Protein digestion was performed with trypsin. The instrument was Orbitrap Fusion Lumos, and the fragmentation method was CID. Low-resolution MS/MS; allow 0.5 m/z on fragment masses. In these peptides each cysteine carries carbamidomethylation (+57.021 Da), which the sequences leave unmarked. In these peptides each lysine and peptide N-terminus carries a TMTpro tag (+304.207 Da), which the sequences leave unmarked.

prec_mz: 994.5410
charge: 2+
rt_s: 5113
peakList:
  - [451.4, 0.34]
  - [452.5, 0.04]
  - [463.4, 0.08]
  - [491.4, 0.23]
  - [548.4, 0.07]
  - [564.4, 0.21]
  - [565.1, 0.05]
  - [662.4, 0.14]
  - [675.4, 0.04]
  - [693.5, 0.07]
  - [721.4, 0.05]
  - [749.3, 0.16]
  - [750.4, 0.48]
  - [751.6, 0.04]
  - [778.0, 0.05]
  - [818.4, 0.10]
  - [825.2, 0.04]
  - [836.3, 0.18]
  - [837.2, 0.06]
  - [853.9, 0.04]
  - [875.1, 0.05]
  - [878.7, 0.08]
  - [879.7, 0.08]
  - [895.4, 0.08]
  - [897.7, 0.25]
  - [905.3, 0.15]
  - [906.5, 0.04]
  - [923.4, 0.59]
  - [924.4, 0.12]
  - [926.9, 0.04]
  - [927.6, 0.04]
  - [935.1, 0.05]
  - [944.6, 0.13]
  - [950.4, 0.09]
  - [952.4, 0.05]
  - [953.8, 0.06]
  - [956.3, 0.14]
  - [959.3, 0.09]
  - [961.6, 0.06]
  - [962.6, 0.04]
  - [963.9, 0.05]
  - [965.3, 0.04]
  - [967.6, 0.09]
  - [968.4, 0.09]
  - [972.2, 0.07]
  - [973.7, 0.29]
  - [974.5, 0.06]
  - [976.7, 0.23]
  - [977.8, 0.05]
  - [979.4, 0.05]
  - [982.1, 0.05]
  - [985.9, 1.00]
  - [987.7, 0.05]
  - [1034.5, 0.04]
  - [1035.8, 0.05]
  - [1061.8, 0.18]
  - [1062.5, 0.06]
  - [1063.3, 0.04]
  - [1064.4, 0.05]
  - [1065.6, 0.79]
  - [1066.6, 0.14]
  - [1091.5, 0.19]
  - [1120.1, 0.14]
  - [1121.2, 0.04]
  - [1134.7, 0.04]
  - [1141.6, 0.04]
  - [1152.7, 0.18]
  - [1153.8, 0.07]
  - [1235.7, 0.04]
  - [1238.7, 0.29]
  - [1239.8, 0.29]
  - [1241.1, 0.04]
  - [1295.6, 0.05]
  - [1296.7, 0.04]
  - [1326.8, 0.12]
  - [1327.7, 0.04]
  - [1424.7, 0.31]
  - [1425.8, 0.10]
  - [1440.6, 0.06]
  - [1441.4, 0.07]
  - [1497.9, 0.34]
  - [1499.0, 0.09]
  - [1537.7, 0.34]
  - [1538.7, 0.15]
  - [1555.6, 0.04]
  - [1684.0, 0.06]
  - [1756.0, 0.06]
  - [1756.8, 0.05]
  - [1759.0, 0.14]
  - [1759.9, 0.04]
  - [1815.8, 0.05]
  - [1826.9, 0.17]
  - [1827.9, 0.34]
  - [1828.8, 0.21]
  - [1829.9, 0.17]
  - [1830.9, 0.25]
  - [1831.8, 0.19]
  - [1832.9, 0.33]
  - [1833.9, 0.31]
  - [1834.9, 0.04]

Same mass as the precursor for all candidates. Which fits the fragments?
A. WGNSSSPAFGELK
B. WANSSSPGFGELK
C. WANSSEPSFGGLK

Candidate A, WGNSSSPAFGELK.

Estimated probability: 0.99
Explained peaks: 985.9 (parent-18^2); 1065.6 (y7); 923.4 (b6); 750.4 (y4); 1497.9 (y12); 1537.7 (b12); 451.4 (y1); 1424.7 (b11); 1238.7 (b9); 1239.8 (y9); 897.7 (y5); 491.4 (b1); 564.4 (y2); 1091.5 (b8); 1152.7 (y8); 1538.7 (b12+i); 1066.6 (y7+i); 662.4 (b3); 1326.8 (y10); 924.4 (b6+i); 1425.8 (b11+i); 818.4 (b5-18); 1499.0 (y12+i); 463.4 (a1); 548.4 (b2); 693.5 (y3); 1153.8 (y8+i); 1295.6 (b10); 1134.7 (y8-18); 452.5 (y1+i); 1327.7 (y10+i); 1296.7 (b10+i)